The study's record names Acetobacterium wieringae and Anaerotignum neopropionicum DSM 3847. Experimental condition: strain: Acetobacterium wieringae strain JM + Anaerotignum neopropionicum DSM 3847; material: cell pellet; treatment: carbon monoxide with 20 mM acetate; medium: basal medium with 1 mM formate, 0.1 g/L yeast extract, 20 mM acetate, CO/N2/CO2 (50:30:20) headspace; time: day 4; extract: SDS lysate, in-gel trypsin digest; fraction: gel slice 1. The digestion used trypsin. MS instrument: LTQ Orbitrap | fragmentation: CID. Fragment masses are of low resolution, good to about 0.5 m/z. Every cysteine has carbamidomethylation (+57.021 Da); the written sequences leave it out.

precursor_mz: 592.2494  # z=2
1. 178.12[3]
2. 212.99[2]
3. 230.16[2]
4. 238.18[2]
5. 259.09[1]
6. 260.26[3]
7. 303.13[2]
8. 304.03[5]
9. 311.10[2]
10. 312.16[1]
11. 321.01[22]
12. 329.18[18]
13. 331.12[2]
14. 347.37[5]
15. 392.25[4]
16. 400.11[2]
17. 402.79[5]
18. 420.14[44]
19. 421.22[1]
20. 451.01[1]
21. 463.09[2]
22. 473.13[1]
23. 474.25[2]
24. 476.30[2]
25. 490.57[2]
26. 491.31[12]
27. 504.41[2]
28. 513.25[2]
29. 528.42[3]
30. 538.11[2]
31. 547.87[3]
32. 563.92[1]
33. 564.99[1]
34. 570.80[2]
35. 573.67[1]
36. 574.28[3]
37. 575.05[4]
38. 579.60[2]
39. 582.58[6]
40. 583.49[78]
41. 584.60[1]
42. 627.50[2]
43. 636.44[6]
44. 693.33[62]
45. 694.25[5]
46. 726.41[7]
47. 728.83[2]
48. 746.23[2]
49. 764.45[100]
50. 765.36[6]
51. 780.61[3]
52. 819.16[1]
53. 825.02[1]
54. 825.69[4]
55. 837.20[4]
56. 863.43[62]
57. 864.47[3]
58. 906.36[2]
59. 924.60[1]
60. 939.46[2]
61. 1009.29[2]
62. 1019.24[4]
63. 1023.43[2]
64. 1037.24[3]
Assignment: CCVAGCESIK
Confidence in the match: secure
Modifications: only the fixed ones; Calculated mass: 1182.4832 Da; Intensity explained: 81%; Bonds covered: 8 of 9; Precursor neutral mass: 1182.484 Da
Peaks accounted for:
  260.26 y2
  321.01 b2
  329.18 y3-H2O
  392.25 a3
  420.14 b3
  421.22 b3 13C
  476.30 y4
  491.31 b4
  583.49 precursor-H2O^2
  636.44 y5
  693.33 y6
  694.25 y6 13C
  746.23 y7-H2O
  764.45 y7
  765.36 y7 13C
  837.20 b7
  863.43 y8
  864.47 y8 13C
  1019.24 b9-H2O
  1037.24 b9